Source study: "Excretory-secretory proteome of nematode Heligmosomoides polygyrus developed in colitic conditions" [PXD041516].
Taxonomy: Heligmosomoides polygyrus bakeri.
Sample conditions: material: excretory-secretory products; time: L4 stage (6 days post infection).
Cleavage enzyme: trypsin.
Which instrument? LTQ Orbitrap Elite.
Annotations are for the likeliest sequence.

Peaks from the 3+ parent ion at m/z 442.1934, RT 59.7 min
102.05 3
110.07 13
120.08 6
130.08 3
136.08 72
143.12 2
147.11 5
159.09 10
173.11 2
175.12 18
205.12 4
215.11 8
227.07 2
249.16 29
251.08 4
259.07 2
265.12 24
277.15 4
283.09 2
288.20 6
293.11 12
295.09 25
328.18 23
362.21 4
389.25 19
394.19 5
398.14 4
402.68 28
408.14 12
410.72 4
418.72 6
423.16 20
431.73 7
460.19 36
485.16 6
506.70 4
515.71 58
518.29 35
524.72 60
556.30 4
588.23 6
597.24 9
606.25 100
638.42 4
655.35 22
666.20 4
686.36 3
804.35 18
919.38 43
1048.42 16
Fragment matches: 102.05 -> imm. E, 110.07 -> imm. H, 136.08 -> imm. Y, 175.12 -> y1, 249.16 -> a2, 265.12 -> internal YE-CO, 277.15 -> b2, 288.20 -> y2, 293.11 -> internal YE, 328.18 -> y5^2+, 389.25 -> y3, 402.68 -> y6^2+, 408.14 -> internal YED, 460.19 -> y7^2+, 515.71 -> y8-H2O^2+, 518.29 -> y4, 524.72 -> y8^2+, 597.24 -> y9-H2O^2+, 606.25 -> y9^2+, 655.35 -> y5, 804.35 -> y6, 919.38 -> y7, 1048.42 -> y8
Putative peptide: IYEDC[+45.9877]HETLR - firm
Precursor mass error: -0.3 ppm; Explained intensity: 81%; Cleavages seen: 9 of 9; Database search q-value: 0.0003; Source protein: Bis(5'-nucleosyl)-tetraphosphatase [asymmetrical] (HPBE_LOCUS9811, A0A183FQ35); Position in protein: 68-77; Taxon: Heligmosomoides polygyrus; Precursor neutral mass: 1323.558 Da; Residues the ladder does not order: none